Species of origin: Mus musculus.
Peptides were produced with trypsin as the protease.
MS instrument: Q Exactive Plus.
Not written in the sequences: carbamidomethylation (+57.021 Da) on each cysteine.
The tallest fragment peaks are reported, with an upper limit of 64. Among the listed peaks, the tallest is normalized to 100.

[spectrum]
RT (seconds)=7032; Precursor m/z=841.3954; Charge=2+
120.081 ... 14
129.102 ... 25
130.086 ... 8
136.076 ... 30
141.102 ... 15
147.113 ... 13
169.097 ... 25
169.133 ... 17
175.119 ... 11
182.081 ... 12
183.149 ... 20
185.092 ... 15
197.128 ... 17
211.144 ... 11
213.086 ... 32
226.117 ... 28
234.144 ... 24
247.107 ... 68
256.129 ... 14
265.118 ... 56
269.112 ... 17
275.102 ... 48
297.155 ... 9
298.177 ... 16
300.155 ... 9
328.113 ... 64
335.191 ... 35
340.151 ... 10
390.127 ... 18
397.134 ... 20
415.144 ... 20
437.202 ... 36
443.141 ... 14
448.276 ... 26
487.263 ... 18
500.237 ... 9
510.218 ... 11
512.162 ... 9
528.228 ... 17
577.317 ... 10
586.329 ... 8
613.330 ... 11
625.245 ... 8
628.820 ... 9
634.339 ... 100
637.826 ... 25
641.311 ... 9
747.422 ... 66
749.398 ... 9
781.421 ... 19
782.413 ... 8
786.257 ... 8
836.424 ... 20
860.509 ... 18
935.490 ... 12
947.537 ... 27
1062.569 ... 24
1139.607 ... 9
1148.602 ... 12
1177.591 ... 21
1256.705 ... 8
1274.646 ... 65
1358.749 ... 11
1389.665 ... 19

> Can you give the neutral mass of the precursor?
M = (m/z − 1.00728) × 2 = 1680.776 Da.

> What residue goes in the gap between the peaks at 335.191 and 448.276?
The residue mass of leucine or isoleucine (L/I) is 113.084, which matches the gap of 113.085.

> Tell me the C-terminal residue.
Lysine, symbol K.

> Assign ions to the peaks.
[(147.113, "y1"), (234.144, "y2"), (335.191, "y3"), (448.276, "y4"), (577.317, "y5"), (634.339, "y6"), (747.422, "y7"), (860.509, "y8"), (947.537, "y9"), (1062.569, "y10"), (1177.591, "y11"), (1274.646, "y12"), (637.826, "y12++"), (1389.665, "y13"), (129.102, "y1-H2O"), (130.086, "y1-NH3"), (628.820, "y12-H2O++"), (275.102, "b2-H2O"), (390.127, "b3-H2O"), (265.118, "a2"), (185.092, "int(DP-CO)"), (213.086, "int(DP)"), (300.155, "int(IGE)"), (328.113, "int(DPD)"), (415.144, "int(PDDS)"), (443.141, "int(DPDD)"), (528.228, "int(PDDSL)"), (641.311, "int(PDDSLI)"), (136.076, "immonium Y")]

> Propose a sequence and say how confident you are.
EYDPDDSLIGEITSK
Confidence: secure, 99%

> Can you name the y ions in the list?
y1, y2, y3, y4, y5, y6, y7, y8, y9, y10, y11, y12 and y13.